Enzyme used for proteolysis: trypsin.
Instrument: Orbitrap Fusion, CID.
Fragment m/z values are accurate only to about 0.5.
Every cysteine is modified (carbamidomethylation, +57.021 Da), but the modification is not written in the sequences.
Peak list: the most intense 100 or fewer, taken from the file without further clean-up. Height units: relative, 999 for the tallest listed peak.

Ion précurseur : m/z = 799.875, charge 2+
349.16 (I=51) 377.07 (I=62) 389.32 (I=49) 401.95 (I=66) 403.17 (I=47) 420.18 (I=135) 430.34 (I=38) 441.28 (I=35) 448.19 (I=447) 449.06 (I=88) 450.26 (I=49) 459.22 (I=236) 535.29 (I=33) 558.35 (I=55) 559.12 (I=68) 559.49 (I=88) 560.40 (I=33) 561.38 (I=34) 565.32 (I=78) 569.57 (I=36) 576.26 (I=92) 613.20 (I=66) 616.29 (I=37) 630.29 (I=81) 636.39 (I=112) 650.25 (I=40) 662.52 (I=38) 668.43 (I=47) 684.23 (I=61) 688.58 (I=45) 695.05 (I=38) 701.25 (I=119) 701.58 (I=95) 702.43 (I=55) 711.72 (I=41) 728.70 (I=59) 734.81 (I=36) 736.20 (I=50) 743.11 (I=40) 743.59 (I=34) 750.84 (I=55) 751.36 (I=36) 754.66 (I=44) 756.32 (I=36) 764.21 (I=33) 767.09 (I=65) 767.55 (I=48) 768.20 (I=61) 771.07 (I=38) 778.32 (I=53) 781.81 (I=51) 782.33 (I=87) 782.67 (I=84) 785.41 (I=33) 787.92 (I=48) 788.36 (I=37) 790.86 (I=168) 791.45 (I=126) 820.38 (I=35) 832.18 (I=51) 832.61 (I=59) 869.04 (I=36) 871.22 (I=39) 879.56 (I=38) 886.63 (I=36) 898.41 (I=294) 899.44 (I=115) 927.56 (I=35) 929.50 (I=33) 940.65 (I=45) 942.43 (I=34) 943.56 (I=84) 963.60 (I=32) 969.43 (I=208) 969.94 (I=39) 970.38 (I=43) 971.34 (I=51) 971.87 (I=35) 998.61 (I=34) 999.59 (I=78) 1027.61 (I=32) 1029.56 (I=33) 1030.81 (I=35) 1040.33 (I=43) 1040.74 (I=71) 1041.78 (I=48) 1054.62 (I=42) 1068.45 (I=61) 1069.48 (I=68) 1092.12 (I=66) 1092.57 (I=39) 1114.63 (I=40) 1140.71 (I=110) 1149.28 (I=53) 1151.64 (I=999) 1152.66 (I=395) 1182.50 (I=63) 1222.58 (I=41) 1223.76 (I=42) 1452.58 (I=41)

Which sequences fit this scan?
1) GGDFAPGVTFDSVMAK: 99%

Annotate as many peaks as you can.
535.29: y5
650.25: y6
898.41: y8
1054.62: y10
1151.64: y11
576.26: y11++
377.07: b4
701.25: b8
1452.58: b15
420.18: a5
448.19: b5 or y4
790.86: parent-H2O++
899.44: y8 isotope
1152.66: y11 isotope

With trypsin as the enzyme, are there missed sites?
There are none.

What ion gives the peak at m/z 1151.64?
m/z 1151.64, ion y11, the last 11 residues (PGVTFDSVMAK), charge 1+.